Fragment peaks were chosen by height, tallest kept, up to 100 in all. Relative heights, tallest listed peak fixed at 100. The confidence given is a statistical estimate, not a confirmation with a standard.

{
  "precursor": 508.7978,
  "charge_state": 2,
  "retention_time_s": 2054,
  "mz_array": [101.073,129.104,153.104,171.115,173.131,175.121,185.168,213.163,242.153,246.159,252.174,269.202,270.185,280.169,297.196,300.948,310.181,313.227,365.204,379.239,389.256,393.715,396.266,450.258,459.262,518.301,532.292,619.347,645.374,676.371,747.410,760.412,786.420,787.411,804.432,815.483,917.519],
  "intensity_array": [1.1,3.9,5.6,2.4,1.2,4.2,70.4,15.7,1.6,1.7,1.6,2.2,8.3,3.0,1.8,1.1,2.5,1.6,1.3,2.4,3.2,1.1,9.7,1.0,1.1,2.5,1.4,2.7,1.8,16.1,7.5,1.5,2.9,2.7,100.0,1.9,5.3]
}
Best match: VIGAGTETIR
Match confidence: 0.99
Modified residues: none
Formula: C43H77N13O15
Theoretical neutral mass: 1015.5662 Da
Cleavages seen: 8 of 9
Measured neutral mass: 1015.581 Da
Matched peaks:
171.115: int IG
175.121: y1
185.168: a2
213.163: b2
242.153: int IGA
252.174: b3-H2O
270.185: b3
310.181: y5++
365.204: y7-H2O++
389.256: y3
393.715: y8-H2O++
450.258: y9-H2O++
459.262: y9++
518.301: y4
619.347: y5
676.371: y6
747.410: y7
786.420: y8-H2O
787.411: y8-NH3
804.432: y8
917.519: y9

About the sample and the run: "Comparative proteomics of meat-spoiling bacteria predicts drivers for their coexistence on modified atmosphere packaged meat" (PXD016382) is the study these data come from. Recorded for this sample: material: bacterial cells; medium: meat simulation medium; time: exponential growth phase. Cleaved with trypsin. Run on Q Exactive HF-X, fragmented with HCD.